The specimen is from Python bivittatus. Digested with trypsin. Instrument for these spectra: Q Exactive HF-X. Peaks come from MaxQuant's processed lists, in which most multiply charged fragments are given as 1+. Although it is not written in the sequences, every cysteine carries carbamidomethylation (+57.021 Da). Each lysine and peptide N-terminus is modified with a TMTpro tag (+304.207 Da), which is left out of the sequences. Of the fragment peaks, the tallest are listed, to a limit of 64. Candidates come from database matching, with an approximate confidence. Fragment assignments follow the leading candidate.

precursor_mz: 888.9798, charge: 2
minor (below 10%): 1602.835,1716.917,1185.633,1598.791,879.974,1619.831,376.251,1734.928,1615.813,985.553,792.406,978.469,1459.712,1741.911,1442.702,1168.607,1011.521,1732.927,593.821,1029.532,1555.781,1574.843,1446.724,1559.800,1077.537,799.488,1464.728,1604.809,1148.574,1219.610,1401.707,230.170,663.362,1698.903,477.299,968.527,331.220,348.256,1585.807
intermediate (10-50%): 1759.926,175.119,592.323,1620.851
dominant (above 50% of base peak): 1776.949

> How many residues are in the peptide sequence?
The peptide has 14 residues.

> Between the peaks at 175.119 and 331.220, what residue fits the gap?
A residue mass of 156.101, that of arginine (R), matches the observed gap of 156.101.

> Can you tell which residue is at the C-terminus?
Arginine (R)

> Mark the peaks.
175.119 (y1 +R); 331.220 (y2 +R); 799.488 (y7); 985.553 (y9 +GE); 1185.633 (y11 +AE); 1401.707 (y13 +TD); 376.251 (b1 +A); 477.299 (b2 +T); 592.323 (b3 +D); 663.362 (b4 +A); 792.406 (b5 +E); 978.469 (b7 +GE); 1077.537 (b8 +V); 1148.574 (b9 +A); 1219.610 (b10 +A); 1602.835 (b13 +LNR); 968.527 (y9-NH3); 1168.607 (y11-NH3); 1585.807 (b13-NH3); 348.256 (a1); 1574.843 (a13); 879.974 (precursor-H2O++); 1776.949 (precursor)

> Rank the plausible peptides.
ATDAEGEVAALNRR
Estimated probability: 99%
Not ruled out: none close

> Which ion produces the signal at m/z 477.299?
It is b2 at m/z 477.299: the first 2 residues (AT), charge 1+.

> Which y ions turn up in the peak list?
y1, y2, y7, y9, y11 and y13.

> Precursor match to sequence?
Referenced to the computed m/z of 888.9798, the error is 0.0 ppm.